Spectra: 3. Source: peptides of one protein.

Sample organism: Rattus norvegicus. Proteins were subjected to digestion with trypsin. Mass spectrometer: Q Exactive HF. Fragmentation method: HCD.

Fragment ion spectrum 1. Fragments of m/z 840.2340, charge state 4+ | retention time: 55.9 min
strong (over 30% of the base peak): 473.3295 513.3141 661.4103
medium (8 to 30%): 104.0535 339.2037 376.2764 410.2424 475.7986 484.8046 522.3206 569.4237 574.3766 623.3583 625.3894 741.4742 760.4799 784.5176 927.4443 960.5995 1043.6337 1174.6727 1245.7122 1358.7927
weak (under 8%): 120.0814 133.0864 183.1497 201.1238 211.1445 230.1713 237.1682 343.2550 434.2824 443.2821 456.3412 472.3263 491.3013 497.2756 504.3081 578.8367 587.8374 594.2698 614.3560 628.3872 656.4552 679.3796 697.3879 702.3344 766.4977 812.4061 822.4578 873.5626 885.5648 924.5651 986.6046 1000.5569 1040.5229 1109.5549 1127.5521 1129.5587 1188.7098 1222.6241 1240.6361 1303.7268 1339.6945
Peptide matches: {"(+229.16)-ILLSQTTGMAIPLQASSLDDISLVSTPK(+229.16)": "99%"}
Assignments: 104.05 -> imm M, 183.15 -> int IP-CO, 201.12 -> int LS, 211.14 -> int IP, 230.17 -> tag ion, 237.17 -> y2++, 339.20 -> int PLQ, 343.26 -> b1, 376.28 -> y1, 410.24 -> int PLQA, 456.34 -> b2, 473.33 -> y2, 497.28 -> int PLQAS, 569.42 -> b3, 574.38 -> y3, 656.46 -> b4, 661.41 -> y4, 760.48 -> y5, 766.50 -> b5-H2O, 784.52 -> b5, 822.46 -> y14-H2O++, 873.56 -> y6, 885.56 -> b6, 960.60 -> y7, 986.60 -> b7, 1000.56 -> y17++, 1043.63 -> b8, 1174.67 -> b9, 1188.71 -> y9, 1245.71 -> b10, 1303.73 -> y10, 1358.79 -> b11

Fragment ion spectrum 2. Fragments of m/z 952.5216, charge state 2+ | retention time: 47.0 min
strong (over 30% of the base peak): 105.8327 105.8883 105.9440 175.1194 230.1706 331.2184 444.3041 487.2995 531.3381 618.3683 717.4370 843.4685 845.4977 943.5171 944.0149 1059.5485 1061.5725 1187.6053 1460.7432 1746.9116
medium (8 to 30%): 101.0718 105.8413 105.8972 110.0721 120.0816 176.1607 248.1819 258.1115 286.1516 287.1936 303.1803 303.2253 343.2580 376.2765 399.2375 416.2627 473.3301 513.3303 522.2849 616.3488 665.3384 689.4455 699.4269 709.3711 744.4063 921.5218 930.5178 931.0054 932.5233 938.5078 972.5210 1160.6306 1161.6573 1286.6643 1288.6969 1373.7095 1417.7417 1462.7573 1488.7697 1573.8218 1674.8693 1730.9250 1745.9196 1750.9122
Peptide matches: {"(+229.16)-TLSSVQSEVQEALQR": "99%"}
Assignments: 101.07 -> imm Q, 175.12 -> y1, 230.17 -> tag ion, 258.11 -> int QE, 286.15 -> y2-NH3, 303.18 -> y2, 303.23 -> a1, 331.22 -> b1, 399.24 -> y3-NH3, 416.26 -> y3, 444.30 -> b2, 487.30 -> y4, 513.33 -> b3-H2O, 531.34 -> b3, 616.35 -> y5, 618.37 -> b4, 689.45 -> a5, 699.43 -> b5-H2O, 717.44 -> b5, 744.41 -> y6, 843.47 -> y7, 845.50 -> b6, 932.52 -> b7, 943.52 -> prec-H2O++, 944.01 -> prec-NH3++, 972.52 -> y8, 1059.55 -> y9, 1061.57 -> b8, 1160.63 -> b9, 1187.61 -> y10, 1286.66 -> y11, 1288.70 -> b10, 1373.71 -> y12, 1417.74 -> b11, 1460.74 -> y13, 1488.77 -> b12, 1573.82 -> y14

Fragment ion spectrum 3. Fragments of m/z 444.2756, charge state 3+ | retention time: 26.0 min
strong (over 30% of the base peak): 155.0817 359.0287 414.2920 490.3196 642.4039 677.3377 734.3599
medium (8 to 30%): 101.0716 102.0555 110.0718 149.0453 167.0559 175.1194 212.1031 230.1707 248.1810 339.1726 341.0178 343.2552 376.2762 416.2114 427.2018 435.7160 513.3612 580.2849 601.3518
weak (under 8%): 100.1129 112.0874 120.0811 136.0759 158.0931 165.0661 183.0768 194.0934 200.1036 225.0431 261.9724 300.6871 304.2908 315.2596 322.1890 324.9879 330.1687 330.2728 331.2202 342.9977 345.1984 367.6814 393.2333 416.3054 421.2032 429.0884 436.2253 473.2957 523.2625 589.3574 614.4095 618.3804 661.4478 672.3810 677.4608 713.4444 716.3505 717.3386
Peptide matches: {"(+229.16)-IAVEAQNK(+229.16)": "99%"}
Assignments: 101.07 -> imm Q, 102.06 -> imm E, 230.17 -> tag ion, 315.26 -> a1, 343.26 -> b1, 376.28 -> y1, 414.29 -> b2, 473.30 -> y2-NH3, 490.32 -> y2, 513.36 -> b3, 601.35 -> y3-NH3, 614.41 -> a4, 618.38 -> y3, 642.40 -> b4, 713.44 -> b5

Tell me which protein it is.
Nucleoprotein TPR (Tpr, F1MA98).